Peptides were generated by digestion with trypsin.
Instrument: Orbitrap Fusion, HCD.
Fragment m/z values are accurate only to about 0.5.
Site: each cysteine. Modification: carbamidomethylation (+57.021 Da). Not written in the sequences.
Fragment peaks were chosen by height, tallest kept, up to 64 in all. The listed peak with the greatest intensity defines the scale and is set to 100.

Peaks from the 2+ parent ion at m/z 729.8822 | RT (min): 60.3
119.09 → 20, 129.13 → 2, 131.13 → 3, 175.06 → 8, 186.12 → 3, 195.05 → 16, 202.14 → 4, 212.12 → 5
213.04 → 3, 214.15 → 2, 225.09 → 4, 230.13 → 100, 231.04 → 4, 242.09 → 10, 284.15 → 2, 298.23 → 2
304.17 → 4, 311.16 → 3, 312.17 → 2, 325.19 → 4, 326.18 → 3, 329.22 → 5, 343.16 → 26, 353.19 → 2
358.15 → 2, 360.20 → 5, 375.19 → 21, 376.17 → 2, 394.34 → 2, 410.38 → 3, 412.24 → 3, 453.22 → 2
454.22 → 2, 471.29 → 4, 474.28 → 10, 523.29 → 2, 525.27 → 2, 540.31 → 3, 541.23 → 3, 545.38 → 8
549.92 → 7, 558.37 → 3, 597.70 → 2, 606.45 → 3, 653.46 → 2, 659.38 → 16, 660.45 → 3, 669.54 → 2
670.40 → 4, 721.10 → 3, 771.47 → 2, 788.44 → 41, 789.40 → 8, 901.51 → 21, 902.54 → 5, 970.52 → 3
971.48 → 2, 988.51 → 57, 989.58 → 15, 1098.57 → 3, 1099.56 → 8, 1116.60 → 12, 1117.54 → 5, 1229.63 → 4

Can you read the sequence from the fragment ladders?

Converting the precursor at m/z 729.8822 (2+) to neutral mass gives 1457.750 Da.

The y ladder begins at 19.018 (water plus a proton) and is read from the C-terminus:
y1 175.06: +156.04 = R
y2 304.17: +129.11 = E
y3 375.19: +71.02 = A
y4 474.28: +99.09 = V
y5 545.38: +71.10 = A
y6 659.38: +114.00 = N
y7 788.44: +129.06 = E
y8 901.51: +113.07 = L/I
y9 988.51: +87.00 = S
y10 1116.60: +128.09 = K/Q
y11 1229.63: +113.03 = L/I
Subtracting the last y ion from MH+: 229.13 = possibly D + N, or K/Q + T

Here is the b series, read from the N-terminus and starting from a proton (1.007):
b2 230.13: +229.12 = possibly D + N, or K/Q + T
b3 343.16: +113.03 = L/I
b4 471.29: +128.13 = K/Q
b5 558.37: +87.08 = S

Partial sequence: (229.12 Da)L(K/Q)SLENAVAER. L = Leu or Ile.

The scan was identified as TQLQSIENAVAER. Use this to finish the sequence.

229.12 = TQ (calculated 229.106)
Peptide mass: 1457.747 Da (calculated).

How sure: 99%
Fragment assignments:
- 230.13: b2
- 988.51: y9
- 788.44: y7
- 343.16: b3
- 375.19: y3
- 901.51: y8
- 659.38: y6
- 989.58: y9 isotope
- 1116.60: y10
- 474.28: y4
- 175.06: y1
- 789.40: y7 isotope
- 1099.56: y10-NH3
- 545.38: y5
- 212.12: b2-H2O
- 902.54: y8 isotope
- 1117.54: y10 isotope
- 325.19: b3-H2O
- 471.29: b4
- 304.17: y2
- 1229.63: y11
- 202.14: a2
- 558.37: b5
- 660.45: y6 isotope
- 1098.57: y10-H2O
- 540.31: b5-H2O
- 970.52: y9-H2O
- 454.22: b4-NH3
- 771.47: y7-NH3
- 453.22: b4-H2O
- 376.17: y3 isotope
- 653.46: b6-H2O
- 358.15: y3-NH3